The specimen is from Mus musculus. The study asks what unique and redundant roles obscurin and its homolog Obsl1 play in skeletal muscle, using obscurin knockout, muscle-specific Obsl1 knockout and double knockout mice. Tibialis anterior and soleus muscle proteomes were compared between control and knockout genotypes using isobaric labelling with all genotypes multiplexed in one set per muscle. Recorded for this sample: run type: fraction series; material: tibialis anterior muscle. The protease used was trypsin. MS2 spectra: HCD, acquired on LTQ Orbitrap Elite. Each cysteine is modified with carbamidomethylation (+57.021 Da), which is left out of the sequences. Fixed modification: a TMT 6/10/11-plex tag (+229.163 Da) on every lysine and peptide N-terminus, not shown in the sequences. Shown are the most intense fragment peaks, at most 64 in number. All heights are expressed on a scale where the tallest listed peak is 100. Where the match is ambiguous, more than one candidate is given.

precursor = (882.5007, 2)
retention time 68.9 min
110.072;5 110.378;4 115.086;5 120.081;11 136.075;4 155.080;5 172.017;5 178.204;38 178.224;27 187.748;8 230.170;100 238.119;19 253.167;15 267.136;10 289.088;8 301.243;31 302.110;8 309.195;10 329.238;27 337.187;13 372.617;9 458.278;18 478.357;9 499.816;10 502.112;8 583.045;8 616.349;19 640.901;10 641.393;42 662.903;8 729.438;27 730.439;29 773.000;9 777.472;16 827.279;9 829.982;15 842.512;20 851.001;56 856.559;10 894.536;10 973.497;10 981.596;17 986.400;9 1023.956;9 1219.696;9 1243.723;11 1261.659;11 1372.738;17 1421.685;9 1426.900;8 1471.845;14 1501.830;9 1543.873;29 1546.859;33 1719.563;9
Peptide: VETGILRPGM(ox)VVTF (confidence 0.75); alternatively VETGILRP(ox)GMVVTF (confidence 0.25)
Too few site-determining ions to place the modification firmly.
From protein: Elongation factor 1-alpha 2 (Eef1a2, P62631) | Precursor neutral mass: 1762.987 Da
Identified fragments, taking the likeliest candidate:
- 230.17: cleaved tag
- 301.24: a_1
- 729.44: b_5
- 329.24: b_1
- 842.51: b_6
- 616.35: b_4
- 458.28: b_2
- 981.60: b_7-NH3
- 120.08: imm(F)
- 499.82: b_7++
- 267.14: y_2